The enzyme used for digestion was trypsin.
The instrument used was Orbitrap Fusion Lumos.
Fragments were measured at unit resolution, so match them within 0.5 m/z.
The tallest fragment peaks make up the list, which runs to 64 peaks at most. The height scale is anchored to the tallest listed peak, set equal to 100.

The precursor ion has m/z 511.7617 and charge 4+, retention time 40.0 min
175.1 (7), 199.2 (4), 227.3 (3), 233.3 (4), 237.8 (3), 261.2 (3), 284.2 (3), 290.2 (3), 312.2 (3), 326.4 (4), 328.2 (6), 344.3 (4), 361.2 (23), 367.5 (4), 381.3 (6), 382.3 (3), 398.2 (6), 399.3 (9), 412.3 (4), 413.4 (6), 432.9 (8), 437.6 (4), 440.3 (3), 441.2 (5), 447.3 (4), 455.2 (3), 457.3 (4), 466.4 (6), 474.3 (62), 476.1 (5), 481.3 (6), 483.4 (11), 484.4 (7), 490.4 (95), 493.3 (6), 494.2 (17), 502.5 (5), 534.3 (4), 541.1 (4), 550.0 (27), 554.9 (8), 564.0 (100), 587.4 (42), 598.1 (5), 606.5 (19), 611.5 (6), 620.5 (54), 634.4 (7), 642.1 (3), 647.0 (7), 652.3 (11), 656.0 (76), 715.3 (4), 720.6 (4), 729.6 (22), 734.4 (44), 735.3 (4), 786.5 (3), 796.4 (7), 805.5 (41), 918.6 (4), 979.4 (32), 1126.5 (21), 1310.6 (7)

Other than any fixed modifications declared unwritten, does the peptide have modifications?
Negative.

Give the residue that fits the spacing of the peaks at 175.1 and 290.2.
The interval measures 115.1 and matches aspartate (D), residue mass 115.0.

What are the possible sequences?
HRAEGTPDDFLAFLIADR
ID confidence: confident, 99%

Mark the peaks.
* 564.0 = b10++
* 490.4 = b9++
* 656.0 = b12++
* 474.3 = y4
* 620.5 = b11++
* 734.4 = y6
* 587.4 = y5
* 805.5 = y7
* 979.4 = b9
* 361.2 = y3
* 729.6 = b13++
* 1126.5 = b10
* 494.2 = b4
* 652.3 = b6
* 554.9 = b10-H2O++
* 432.9 = b8++
* 175.1 = y1
* 634.4 = b6-H2O
* 1310.6 = b12
* 457.3 = y4-NH3
* 918.6 = y8
* 534.3 = b5-NH3
* 735.3 = y6 isotope
* 290.2 = y2
* 237.8 = y4++

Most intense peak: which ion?
m/z 564.0: b10++, the first 10 residues (HRAEGTPDDF), charge 2+.

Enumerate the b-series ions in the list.
b4, b6, b8, b9, b10, b11, b12 and b13.

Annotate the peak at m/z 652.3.
Assignment for m/z 652.3: b6, i.e. the first 6 residues (HRAEGT), charge 1+.

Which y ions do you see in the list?
y1, y2, y3, y4, y5, y6, y7 and y8.